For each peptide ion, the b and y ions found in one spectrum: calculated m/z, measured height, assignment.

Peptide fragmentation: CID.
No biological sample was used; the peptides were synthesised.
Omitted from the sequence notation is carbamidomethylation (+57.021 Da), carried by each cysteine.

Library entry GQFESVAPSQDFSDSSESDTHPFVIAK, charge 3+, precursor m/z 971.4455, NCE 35
331.2340	1 y3
406.2449	1 y7²⁺
462.1983	2 b4
549.2303	1 b5
557.7982	2 y10²⁺
622.3195	1 y11²⁺
648.2988	5 b6
665.8355	1 y12²⁺
674.4236	4 y6
709.3515	2 y13²⁺
719.3359	6 b7
810.3810	1 y15²⁺
811.4825	1 y7
883.9152	2 y16²⁺
912.5302	1 y8
941.4287	5 y17²⁺
1005.4580	1 y18²⁺
1027.5571	1 y9
1048.9740	5 y19²⁺
1097.5004	100 y20²⁺
1119.9565	1 b21²⁺
1133.0189	75 y21²⁺
1182.5531	10 y22²⁺
1243.6317	1 y11
1290.5905	7 y24²⁺
1291.5513	2 b24²⁺
1293.5746	1 b12
1330.6637	1 y12
1383.6119	1 b26²⁺
1417.6958	2 y13
1495.6335	1 b14
1532.7228	1 y14
1582.6656	1 b15
1669.6976	1 b16
1766.8231	1 y16

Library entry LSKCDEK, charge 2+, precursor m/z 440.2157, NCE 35
147.1128	4 y1
201.1234	7 b2
245.1281	1 b4²⁺
276.1101	50 y4²⁺
276.1554	50 y2
302.6416	1 b5²⁺
329.2183	2 b3
340.1576	15 y5²⁺
367.1629	2 b6²⁺
383.6736	20 y6²⁺
391.1823	2 y3
489.2490	2 b4
551.2130	16 y4
604.2759	100 b5
679.3079	17 y5
733.3185	9 b6
766.3400	12 y6

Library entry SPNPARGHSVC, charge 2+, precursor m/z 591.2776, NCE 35
179.0485	2 y1
278.1169	12 y2
312.1666	5 b6²⁺
365.1489	6 y3
393.6874	7 y7²⁺
452.7228	7 b9²⁺
499.2353	100 y9²⁺
502.2079	75 y4
502.2570	75 b10²⁺
559.2293	12 y5
623.3260	7 b6
680.3475	3 b7
715.3304	5 y6
817.4064	16 b8
883.4203	17 y8
904.4384	15 b9
997.4632	9 y9
1003.5068	13 b10

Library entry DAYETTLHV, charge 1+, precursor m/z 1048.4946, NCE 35
350.1347	2 b3
368.2292	7 y3
469.2769	5 y4
479.1772	6 b4
570.3246	11 y5
580.2249	3 b5
681.2726	11 b6
699.3672	6 y6
794.3567	13 b7
862.4305	8 y7
931.4156	100 b8
933.4677	20 y8

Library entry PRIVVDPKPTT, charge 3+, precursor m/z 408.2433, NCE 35
120.0655	2 y1
184.1263	1 b3²⁺
221.1132	1 y2
223.6341	1 y4²⁺
233.6604	8 b4²⁺
254.1611	9 b2
272.1605	41 y5²⁺
283.1947	20 b5²⁺
318.1660	4 y3
329.6740	13 y6²⁺
340.7081	100 b6²⁺
367.2452	2 b3
379.2082	3 y7²⁺
389.2345	1 b7²⁺
446.2609	3 y4
453.2820	1 b8²⁺
466.3136	28 b4
485.2844	1 y9²⁺
501.8084	1 b9²⁺
543.3137	64 y5
552.3322	42 b10²⁺
563.3350	1 y10²⁺
565.3820	15 b5
658.3406	14 y6
680.4090	23 b6
757.4091	2 y7
777.4617	1 b7
905.5567	1 b8